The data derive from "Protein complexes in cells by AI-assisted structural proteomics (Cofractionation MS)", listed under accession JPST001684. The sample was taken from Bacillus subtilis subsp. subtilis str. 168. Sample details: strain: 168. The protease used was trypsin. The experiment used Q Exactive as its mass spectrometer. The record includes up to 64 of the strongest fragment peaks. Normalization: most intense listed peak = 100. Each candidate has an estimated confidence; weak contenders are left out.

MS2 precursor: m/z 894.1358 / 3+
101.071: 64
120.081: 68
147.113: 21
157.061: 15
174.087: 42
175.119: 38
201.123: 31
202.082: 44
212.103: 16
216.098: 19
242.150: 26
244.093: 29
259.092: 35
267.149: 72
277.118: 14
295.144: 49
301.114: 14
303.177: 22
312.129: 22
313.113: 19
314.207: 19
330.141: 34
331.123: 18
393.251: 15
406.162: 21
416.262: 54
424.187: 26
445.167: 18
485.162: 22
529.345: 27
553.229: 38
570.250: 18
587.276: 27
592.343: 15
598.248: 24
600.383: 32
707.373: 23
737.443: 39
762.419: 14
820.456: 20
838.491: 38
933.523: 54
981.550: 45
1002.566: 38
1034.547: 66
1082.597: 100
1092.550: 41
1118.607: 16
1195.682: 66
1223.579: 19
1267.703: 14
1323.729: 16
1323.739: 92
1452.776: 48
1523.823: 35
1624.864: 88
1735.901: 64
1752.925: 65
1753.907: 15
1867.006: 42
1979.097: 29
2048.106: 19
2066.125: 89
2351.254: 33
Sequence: NSQDGISLIQTAEGALTE(me)THAILQR 90%
Modified residues: methylation on E18
Chemical formula: C113H190N34O41
Error: +1.0 ppm
Matched intensity: 64%
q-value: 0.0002
Assignments:
ion	m/z
y1+	175.12
y2+	303.18
y3+	416.26
y4+	529.35
y5+	600.38
y6+	737.44
y7+	838.49
y8+	981.55
y9+	1082.60
y10+	1195.68
y12+	1323.74
y13+	1452.78
y14+	1523.82
y14++	762.42
y15+	1624.86
y16+	1752.93
y18+	1979.10
y19+	2066.13
y22+	2351.25
b2+	202.08
b3+	330.14
b4+	445.17
y16-NH3+	1735.90
y19-H2O+	2048.11
b3-H2O+	312.13
b3-NH3+	313.11
b5-NH3+	485.16
b6-NH3+	598.25
a2+	174.09
IS internal	201.12
SQ internal	216.10
IQ internal	242.15
QD internal	244.09
QDG internal	301.11
ISL internal	314.21
SQD internal	331.12
imm. Q	101.07